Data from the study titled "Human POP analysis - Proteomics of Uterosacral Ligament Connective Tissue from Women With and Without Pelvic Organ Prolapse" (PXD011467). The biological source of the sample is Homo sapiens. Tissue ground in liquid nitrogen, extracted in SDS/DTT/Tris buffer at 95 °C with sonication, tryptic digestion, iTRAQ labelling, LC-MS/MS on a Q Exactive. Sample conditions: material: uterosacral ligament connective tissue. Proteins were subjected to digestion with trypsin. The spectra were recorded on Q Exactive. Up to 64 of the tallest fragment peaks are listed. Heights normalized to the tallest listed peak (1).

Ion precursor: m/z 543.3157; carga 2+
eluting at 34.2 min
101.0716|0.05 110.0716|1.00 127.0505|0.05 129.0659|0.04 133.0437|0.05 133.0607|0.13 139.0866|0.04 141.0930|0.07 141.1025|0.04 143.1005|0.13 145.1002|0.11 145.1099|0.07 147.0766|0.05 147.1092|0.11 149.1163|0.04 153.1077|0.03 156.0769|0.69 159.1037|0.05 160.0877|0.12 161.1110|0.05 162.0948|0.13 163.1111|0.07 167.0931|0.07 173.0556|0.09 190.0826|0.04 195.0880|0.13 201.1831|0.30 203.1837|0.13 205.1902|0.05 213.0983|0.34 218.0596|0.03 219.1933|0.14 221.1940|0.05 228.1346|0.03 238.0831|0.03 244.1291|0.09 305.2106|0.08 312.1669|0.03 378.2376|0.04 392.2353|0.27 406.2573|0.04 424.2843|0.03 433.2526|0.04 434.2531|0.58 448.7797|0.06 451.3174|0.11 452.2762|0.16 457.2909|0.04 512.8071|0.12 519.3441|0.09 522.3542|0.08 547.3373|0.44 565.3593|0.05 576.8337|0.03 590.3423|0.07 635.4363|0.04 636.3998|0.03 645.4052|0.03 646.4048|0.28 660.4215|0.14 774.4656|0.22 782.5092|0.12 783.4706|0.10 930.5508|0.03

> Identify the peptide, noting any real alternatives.
[+304.2054]-EIINVGH
ID confidence: 0.98

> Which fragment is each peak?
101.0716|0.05[n/a] 110.0716|1.00[immonium H] 127.0505|0.05[n/a] 129.0659|0.04[n/a] 133.0437|0.05[n/a] 133.0607|0.13[n/a] 139.0866|0.04[n/a] 141.0930|0.07[n/a] 141.1025|0.04[n/a] 143.1005|0.13[n/a] 145.1002|0.11[n/a] 145.1099|0.07[n/a] 147.0766|0.05[n/a] 147.1092|0.11[n/a] 149.1163|0.04[n/a] 153.1077|0.03[n/a] 156.0769|0.69[y1] 159.1037|0.05[n/a] 160.0877|0.12[n/a] 161.1110|0.05[n/a] 162.0948|0.13[n/a] 163.1111|0.07[n/a] 167.0931|0.07[n/a] 173.0556|0.09[n/a] 190.0826|0.04[n/a] 195.0880|0.13[y2-H2O] 201.1831|0.30[n/a] 203.1837|0.13[n/a] 205.1902|0.05[n/a] 213.0983|0.34[y2] 218.0596|0.03[n/a] 219.1933|0.14[n/a] 221.1940|0.05[n/a] 228.1346|0.03[int. IN] 238.0831|0.03[n/a] 244.1291|0.09[n/a] 305.2106|0.08[tag ion] 312.1669|0.03[y3] 378.2376|0.04[n/a] 392.2353|0.27[n/a] 406.2573|0.04[a1] 424.2843|0.03[n/a] 433.2526|0.04[n/a] 434.2531|0.58[b1] 448.7797|0.06[n/a] 451.3174|0.11[n/a] 452.2762|0.16[n/a] 457.2909|0.04[n/a] 512.8071|0.12[n/a] 519.3441|0.09[a2] 522.3542|0.08[n/a] 547.3373|0.44[b2] 565.3593|0.05[n/a] 576.8337|0.03[n/a] 590.3423|0.07[n/a] 635.4363|0.04[n/a] 636.3998|0.03[n/a] 645.4052|0.03[n/a] 646.4048|0.28[n/a] 660.4215|0.14[b3] 774.4656|0.22[b4] 782.5092|0.12[n/a] 783.4706|0.10[n/a] 930.5508|0.03[b6]

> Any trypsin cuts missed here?
None.

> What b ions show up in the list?
b1, b2, b3, b4 and b6.